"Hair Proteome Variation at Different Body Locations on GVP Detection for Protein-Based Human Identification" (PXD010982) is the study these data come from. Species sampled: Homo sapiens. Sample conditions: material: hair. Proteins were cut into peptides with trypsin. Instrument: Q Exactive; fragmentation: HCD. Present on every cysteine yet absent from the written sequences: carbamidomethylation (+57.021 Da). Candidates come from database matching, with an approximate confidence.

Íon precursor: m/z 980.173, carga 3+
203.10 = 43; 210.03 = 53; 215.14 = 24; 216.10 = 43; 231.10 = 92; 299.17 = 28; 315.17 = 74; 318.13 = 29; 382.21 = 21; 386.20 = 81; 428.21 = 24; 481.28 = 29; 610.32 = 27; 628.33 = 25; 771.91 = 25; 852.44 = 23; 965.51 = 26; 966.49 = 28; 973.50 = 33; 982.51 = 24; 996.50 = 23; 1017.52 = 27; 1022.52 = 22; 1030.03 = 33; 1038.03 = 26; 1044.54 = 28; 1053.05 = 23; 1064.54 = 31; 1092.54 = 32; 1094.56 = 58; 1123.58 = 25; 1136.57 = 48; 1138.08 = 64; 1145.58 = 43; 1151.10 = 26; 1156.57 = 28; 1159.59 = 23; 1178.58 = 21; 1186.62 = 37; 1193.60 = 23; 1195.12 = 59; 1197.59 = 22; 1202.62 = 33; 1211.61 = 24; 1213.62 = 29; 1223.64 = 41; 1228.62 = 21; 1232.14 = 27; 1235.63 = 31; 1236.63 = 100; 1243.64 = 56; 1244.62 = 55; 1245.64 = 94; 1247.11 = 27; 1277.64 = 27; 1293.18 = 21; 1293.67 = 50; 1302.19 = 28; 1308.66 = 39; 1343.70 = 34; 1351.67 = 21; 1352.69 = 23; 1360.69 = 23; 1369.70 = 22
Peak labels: 1369.70 y24^2+ | 315.17 b3 | 386.20 b4 | 628.33 b6 | 973.50 b17^2+ | 1138.08 b20^2+ | 1195.12 b21^2+ | 1245.64 b22^2+ | 1302.19 b23^2+ | 1352.69 b24^2+ | 318.13 y3-H2O | 1211.61 y21-H2O^2+ | 1360.69 y24-H2O^2+ | 481.28 b5-H2O | 610.32 b6-H2O | 852.44 b8-H2O | 1094.56 b10-NH3 | 1293.67 b12-NH3 | 1186.62 b21-NH3^2+ | 1236.63 b22-H2O^2+ | 1293.18 b23-H2O^2+ | 1343.70 b24-H2O^2+ | 203.10 int(TE-CO) | 215.14 int(TL) | 216.10 int(NT) | 231.10 int(TE) | 299.17 int(NAL) | 428.21 int(NALE)
What it could be:
* TVNALEIELQAQHNLRDSLENTLTES (0.90)
PTMs: none
Molecular formula: C123H204N36O47
Theoretical neutral mass: 2937.4680 Da
Explained intensity: 53%
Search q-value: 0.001
Order taken from the database: T1-V2, L5-E6, I7-D17, S18-E20, E25-S26